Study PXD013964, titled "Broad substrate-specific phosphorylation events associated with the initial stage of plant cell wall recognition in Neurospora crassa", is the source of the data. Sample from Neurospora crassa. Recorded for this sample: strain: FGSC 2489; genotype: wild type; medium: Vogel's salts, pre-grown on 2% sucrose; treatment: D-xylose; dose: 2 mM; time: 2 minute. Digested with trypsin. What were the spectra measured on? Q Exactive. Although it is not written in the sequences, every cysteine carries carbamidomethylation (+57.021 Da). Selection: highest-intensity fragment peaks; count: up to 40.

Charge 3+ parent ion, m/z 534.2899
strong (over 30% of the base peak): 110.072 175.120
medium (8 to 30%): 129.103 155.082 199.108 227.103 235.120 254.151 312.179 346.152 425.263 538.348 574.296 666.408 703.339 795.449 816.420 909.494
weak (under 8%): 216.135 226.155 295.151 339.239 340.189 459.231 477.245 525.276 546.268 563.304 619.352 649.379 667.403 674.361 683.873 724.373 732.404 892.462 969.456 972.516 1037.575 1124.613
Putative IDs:
1) HPELSKNEQLIHR [0.99]
Elemental formula: C69H113N23O21
Theoretical neutral mass: 1599.8481 Da
Explained intensity: 73%
Backbone bonds with an ion: 12 of 12
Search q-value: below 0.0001
Source protein: Malate dehydrogenase (tca-15, Q7S1D6)
Position in protein: 210-222
Taxon: Neurospora crassa
Ion assignments: 110.072 is imm(H) | 175.120 is y(1)+ | 199.108 is int PE-CO | 216.135 is int SK | 227.103 is int PE | 235.120 is b(2)+ | 295.151 is y(2)-NH3+ | 312.179 is y(2)+ | 340.189 is int PEL | 346.152 is b(3)-H2O+ | 425.263 is y(3)+ | 459.231 is b(4)-H2O+ | 477.245 is b(4)+ | 538.348 is y(4)+ | 546.268 is b(5)-H2O+ | 619.352 is y(10)++ | 649.379 is y(5)-NH3+ | 666.408 is y(5)+ | 674.361 is b(6)-H2O+ | 683.873 is y(11)++ | 732.404 is y(12)++ | 795.449 is y(6)+ | 892.462 is y(7)-NH3+ | 909.494 is y(7)+ | 1037.575 is y(8)+ | 1124.613 is y(9)+